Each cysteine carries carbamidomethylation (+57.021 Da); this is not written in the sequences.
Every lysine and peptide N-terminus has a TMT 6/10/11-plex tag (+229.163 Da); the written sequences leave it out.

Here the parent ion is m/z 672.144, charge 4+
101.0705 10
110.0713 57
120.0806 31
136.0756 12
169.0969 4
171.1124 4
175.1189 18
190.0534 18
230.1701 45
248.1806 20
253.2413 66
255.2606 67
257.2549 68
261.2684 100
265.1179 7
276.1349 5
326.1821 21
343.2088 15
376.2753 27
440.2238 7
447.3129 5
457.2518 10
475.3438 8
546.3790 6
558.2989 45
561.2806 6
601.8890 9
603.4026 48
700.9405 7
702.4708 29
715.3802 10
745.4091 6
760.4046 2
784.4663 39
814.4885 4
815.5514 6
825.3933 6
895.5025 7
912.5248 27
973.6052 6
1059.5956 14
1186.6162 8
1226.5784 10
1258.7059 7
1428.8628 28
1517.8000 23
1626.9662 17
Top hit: KEKEPEPTFQILTNPAR
Probability: 99%
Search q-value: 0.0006
From protein: 26S proteasome regulatory subunit N2 (MGAL_10B062801, A0A8B6GSK5)
Protein positions: 290-306
Precursor neutral mass: 2684.547 Da
Assigned peaks:
- whole tag, 230.17
- y5, 558.30
- y7, 784.47
- immonium F, 120.08
- b6, 1428.86
- y8, 912.52
- y3-NH3, 326.18
- y1, 175.12
- b8, 1626.97
- y3, 343.21
- y9, 1059.60
- immonium Q, 101.07
- y4, 457.25
- b4++, 601.89
- y8-NH3, 895.50
- y4-NH3, 440.22

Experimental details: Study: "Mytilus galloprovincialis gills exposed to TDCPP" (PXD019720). The biological source of the sample is Mytilus galloprovincialis. Digestion protease: trypsin. Analysis was carried out on LTQ Orbitrap Elite.